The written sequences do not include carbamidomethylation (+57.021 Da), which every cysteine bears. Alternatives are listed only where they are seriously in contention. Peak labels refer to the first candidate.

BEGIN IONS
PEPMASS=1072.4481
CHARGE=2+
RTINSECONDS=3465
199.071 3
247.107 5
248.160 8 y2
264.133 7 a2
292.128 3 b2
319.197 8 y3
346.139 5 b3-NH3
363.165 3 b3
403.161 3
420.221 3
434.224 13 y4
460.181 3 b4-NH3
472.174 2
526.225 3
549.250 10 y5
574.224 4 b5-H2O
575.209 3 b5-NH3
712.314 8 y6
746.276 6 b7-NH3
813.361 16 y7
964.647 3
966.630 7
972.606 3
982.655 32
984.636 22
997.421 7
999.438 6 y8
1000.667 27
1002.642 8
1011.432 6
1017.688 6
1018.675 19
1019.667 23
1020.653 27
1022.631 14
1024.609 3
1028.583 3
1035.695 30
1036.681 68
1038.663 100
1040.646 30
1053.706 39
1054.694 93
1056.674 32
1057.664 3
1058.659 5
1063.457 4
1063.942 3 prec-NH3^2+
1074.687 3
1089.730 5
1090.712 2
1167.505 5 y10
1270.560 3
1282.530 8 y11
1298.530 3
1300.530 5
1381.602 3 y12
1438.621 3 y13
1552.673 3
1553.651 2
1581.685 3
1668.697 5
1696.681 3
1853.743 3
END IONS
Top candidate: QYANDNGVDGE[-18.0106]WTYDDATK (confidence 0.70); alternatively QYANDNGVD[-18.0106]GEWTYDDATK (confidence 0.15); alternatively other (confidence 0.15)
Source protein: Immunoglobulin G-binding protein G (spg, P06654)
Protein positions: 258-276
Organism: Streptococcus sp.

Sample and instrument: Derived from Homo sapiens. Conditions of this sample: strain: HEK-293T; material: cells; genotype: transient overexpression of murine AIB1 exon 5 skipped isoform (AIB1∆5); time: 24 h after transfection; treatment: pull-down with anti-AIB1 antibody; extract: AIB1 immunoprecipitate. Proteolytic enzyme: trypsin. Data were collected with HCD fragmentation on Orbitrap Fusion Lumos.